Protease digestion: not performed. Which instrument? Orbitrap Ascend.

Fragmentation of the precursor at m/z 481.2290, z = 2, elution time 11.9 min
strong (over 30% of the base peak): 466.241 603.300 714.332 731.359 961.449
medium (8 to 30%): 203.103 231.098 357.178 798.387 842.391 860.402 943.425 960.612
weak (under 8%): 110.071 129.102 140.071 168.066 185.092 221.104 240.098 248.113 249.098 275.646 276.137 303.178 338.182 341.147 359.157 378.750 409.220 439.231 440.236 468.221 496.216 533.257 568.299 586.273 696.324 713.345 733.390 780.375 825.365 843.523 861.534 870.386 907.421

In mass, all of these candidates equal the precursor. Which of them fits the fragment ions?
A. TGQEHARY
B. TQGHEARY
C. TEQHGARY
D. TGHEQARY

TEQHGARY, option C. For the b and y ions, the match counts are 4 for A, 4 for B, 10 for C and 4 for D.

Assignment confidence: confident, 99%
Fragment ions: 338.182 is y2; 409.220 is y3; 466.241 is y4; 603.300 is y5; 731.359 is y6; 860.402 is y7; 231.098 is b2; 359.157 is b3; 496.216 is b4; 780.375 is b7; 586.273 is y5-NH3; 714.332 is y6-NH3; 842.391 is y7-H2O; 341.147 is b3-H2O; 240.098 is b4-NH3++; 203.103 is a2; 468.221 is a4; 961.449 is parent; 110.071 is immonium H